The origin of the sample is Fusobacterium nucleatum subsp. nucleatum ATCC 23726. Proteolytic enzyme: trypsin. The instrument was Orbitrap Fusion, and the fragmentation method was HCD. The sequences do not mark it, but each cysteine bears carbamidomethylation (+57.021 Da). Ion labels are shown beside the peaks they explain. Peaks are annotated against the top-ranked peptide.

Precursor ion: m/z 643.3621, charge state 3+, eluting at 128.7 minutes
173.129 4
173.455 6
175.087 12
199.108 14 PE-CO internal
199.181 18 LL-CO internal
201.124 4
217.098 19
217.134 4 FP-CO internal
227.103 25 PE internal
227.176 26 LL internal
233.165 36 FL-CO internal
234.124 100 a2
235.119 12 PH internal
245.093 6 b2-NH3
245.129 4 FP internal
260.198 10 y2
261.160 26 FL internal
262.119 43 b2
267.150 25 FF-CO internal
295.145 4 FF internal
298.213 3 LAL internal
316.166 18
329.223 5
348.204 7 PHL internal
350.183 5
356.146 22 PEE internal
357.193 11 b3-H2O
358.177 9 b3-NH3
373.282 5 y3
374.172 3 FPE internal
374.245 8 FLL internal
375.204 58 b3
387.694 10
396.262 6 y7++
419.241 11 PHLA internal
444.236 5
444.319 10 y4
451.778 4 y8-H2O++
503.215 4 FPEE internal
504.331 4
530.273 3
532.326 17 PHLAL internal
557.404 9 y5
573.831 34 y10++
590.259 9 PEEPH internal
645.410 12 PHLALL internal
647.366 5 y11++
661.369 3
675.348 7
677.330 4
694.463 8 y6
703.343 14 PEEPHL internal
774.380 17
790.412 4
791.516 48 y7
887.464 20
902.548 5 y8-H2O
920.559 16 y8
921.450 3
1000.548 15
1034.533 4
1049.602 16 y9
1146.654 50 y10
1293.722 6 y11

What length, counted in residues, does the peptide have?
Its length is 16 residues.

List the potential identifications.
NFLLFFPEEPHLALLK
Confidence: 0.99